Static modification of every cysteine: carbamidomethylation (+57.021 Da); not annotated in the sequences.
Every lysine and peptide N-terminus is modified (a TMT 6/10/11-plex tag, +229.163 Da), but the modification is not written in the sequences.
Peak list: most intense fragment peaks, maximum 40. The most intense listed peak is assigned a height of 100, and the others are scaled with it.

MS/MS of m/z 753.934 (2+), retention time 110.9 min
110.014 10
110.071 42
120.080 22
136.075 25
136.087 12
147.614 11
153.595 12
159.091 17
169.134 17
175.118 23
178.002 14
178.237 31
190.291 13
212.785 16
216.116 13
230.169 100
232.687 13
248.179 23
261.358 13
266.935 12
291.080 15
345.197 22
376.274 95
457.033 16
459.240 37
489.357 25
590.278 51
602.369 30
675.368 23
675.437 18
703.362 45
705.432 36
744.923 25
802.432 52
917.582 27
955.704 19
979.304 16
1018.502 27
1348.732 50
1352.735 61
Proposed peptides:
* DNMLVSELK [0.99]
PTMs: only the fixed ones | Calculated monoisotopic mass: 1505.8529 Da | Intensity explained: 50% | Species: Felis catus | Order not fixed by the main ion series: S6-E7
Annotation:
110.014 10 ?
110.071 42 ?
120.080 22 ?
136.075 25 ?
136.087 12 ?
147.614 11 ?
153.595 12 ?
159.091 17 ?
169.134 17 ?
175.118 23 ?
178.002 14 ?
178.237 31 ?
190.291 13 ?
212.785 16 ?
216.116 13 ?
230.169 100 tag ion
232.687 13 ?
248.179 23 ?
261.358 13 ?
266.935 12 ?
291.080 15 ?
345.197 22 b1
376.274 95 y1
457.033 16 ?
459.240 37 b2
489.357 25 y2
590.278 51 b3
602.369 30 ?
675.368 23 a4
675.437 18 ?
703.362 45 b4
705.432 36 y4
744.923 25 precursor-H2O^2
802.432 52 b5
917.582 27 y6
955.704 19 ?
979.304 16 ?
1018.502 27 b7
1348.732 50 ?
1352.735 61 ?

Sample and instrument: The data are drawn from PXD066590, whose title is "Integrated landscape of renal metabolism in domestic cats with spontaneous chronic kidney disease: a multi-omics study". Organism: Felis catus. Recorded for this sample: material: kidney cortex. The protease used was trypsin. The instrument was Orbitrap Fusion Lumos.